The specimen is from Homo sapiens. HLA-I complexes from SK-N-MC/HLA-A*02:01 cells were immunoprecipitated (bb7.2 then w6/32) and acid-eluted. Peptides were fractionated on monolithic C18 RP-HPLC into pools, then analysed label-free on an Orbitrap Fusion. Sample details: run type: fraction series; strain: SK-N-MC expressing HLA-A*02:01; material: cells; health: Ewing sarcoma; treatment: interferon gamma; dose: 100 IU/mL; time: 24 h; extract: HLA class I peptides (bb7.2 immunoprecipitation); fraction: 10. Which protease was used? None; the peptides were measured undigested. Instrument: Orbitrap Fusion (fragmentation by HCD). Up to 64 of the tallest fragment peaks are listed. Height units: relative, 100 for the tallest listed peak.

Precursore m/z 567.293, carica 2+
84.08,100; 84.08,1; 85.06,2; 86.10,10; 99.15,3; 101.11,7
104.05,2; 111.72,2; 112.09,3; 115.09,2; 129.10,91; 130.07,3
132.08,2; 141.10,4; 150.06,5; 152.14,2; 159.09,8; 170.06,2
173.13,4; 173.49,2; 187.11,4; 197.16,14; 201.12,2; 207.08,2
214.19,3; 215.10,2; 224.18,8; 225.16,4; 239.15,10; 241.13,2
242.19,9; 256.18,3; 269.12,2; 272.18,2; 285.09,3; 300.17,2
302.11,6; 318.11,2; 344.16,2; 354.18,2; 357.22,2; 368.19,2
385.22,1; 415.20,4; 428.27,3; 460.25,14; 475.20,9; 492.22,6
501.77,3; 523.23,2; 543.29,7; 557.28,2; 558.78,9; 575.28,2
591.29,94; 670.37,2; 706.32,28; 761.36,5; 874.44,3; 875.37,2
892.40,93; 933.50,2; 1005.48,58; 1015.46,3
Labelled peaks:
150.06,y1
207.08,y2
492.22,y4
591.29,y5
706.32,y6
892.40,y7
1005.48,y8
242.19,b2
428.27,b3
543.29,b4
318.11,y3-H2O
475.20,y4-NH3
875.37,y7-NH3
224.18,b2-H2O
225.16,b2-NH3
101.11,a1
214.19,a2
558.78,prec-NH3++
187.11,internal DV-CO
215.10,internal DV
256.18,internal VR
272.18,internal LW-CO
300.17,internal LW
302.11,internal WD
385.22,internal VRE
415.20,internal LWD
557.28,internal WDVR
84.08,imm. K-NH3
86.10,imm. L/I
104.05,imm. M
112.09,imm. R-NH3
159.09,imm. W
Possible sequences:
- KLWDVREGM [99%]
Elemental formula: C50H80N14O14S
Monoisotopic mass: 1132.5699 Da
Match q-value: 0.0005
Species: Homo sapiens